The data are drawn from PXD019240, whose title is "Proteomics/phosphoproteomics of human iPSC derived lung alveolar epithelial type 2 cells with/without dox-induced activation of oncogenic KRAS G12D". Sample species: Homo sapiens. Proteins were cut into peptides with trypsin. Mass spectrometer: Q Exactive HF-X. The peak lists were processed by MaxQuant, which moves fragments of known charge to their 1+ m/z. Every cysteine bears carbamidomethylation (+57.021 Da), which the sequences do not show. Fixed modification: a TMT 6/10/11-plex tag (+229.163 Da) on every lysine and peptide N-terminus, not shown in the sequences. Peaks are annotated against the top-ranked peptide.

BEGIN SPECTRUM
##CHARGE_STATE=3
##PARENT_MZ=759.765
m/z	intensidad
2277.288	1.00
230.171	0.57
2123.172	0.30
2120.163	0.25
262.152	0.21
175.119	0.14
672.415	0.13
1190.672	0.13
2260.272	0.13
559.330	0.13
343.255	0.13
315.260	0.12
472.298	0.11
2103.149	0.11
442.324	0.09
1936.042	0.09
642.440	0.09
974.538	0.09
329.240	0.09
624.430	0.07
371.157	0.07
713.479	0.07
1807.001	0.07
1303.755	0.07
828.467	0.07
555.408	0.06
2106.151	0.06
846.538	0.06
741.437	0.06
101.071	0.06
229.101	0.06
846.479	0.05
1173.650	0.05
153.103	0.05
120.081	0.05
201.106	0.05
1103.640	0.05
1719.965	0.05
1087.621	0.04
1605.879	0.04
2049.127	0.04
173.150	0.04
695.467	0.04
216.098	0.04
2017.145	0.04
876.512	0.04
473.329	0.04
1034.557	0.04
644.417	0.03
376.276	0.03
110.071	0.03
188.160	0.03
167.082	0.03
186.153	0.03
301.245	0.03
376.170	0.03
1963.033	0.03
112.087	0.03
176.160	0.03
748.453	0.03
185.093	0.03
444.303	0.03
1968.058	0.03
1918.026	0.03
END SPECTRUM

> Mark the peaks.
175.119 [y1+]; 262.152 [y2+]; 748.453 [y4+]; 876.512 [y5+]; 1103.640 [y7+]; 1190.672 [y8+]; 1303.755 [y9+]; 1605.879 [y12+]; 343.255 [b1+]; 472.298 [b2+]; 559.330 [b3+]; 672.415 [b4+]; 846.479 [b6+]; 974.538 [b7+]; 1087.621 [b8+]; 1173.650 [y8-NH3+]; 1918.026 [y15-NH3+]; 741.437 [b5-H2O+]; 828.467 [b6-H2O+]; 315.260 [a1+]; 444.303 [a2+]; 644.417 [a4+]; 2277.288 [p+]; 101.071 [imm. Q]; 112.087 [imm. R-NH3]; 230.171 [tag ion]

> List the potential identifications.
IESLSSQLSNLQKESR (99%)

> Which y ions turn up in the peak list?
y1, y2, y4, y5, y7, y8, y9 and y12.

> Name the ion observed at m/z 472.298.
m/z 472.298 = b2+; the first 2 residues (IE), charge 1+.

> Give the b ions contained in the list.
b1, b2, b3, b4, b6, b7 and b8.

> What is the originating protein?
Lamin-B1 (LMNB1, P20700), residues 300 to 315.